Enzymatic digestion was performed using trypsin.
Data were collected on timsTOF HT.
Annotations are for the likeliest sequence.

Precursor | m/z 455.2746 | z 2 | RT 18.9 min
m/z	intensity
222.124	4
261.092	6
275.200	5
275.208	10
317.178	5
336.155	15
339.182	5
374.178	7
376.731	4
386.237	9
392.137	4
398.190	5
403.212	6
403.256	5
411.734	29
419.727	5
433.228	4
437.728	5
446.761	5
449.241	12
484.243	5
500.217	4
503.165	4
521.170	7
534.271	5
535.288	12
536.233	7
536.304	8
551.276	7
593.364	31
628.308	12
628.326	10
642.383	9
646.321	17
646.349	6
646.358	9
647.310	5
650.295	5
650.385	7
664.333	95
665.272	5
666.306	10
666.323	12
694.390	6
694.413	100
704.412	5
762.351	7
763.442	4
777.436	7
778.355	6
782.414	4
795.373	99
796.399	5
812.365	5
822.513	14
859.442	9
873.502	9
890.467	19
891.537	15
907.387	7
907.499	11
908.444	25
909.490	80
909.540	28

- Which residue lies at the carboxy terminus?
  Lysine, i.e. K.

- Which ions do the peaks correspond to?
  317.178 -> b3 | 446.761 -> prec-NH3++ | 551.276 -> b5 | 593.364 -> y5 | 646.358 -> b6-H2O | 694.413 -> y6 | 763.442 -> b7 | 822.513 -> y7 | 909.540 -> prec

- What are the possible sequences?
  SKTAYIVK (secure, 98%)

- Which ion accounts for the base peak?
  The ion y6 gives the peak at m/z 694.413; it corresponds to the last 6 residues (TAYIVK), charge 1+.

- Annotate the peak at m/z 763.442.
  m/z 763.442 is assigned as b7, that is, the first 7 residues (SKTAYIV), charge 1+.